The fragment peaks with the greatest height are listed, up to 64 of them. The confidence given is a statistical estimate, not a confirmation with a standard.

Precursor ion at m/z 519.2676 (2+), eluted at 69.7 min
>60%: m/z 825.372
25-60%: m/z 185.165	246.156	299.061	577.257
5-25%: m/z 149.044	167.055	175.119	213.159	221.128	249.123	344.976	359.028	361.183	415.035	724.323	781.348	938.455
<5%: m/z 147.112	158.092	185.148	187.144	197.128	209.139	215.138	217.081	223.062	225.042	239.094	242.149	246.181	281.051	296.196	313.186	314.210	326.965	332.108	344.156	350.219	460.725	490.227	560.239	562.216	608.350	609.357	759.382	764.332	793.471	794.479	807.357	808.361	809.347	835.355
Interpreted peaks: 158.092 is y1-NH3, 175.119 is y1, 185.165 is a2, 187.144 is int(IT-CO), 197.128 is int(IT-H2O), 213.159 is b2, 215.138 is int(IT), 217.081 is int(SE), 221.128 is int(TF-CO), 246.156 is y2, 249.123 is int(TF), 296.196 is b3-H2O, 314.210 is b3, 332.108 is int(SED), 344.156 is y3-NH3, 361.183 is y3, 460.725 is y8-H2O^2+, 490.227 is y4, 577.257 is y5, 724.323 is y6, 807.357 is y7-H2O, 825.372 is y7, 938.455 is y8
Candidates: {"VITFSEDAR": "50%", "VLTFSEDAR": "50%"}
Mass alone cannot separate the I and L versions.

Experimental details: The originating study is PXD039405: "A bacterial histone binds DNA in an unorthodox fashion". Recorded for this sample: organism: Bdellovibrio bacteriovorus; material: cells; extract: whole cell extract; method: Q Exactive, HCD, 120 min gradient. The protein sample was treated with trypsin for digestion. Ion dissociation was performed by HCD.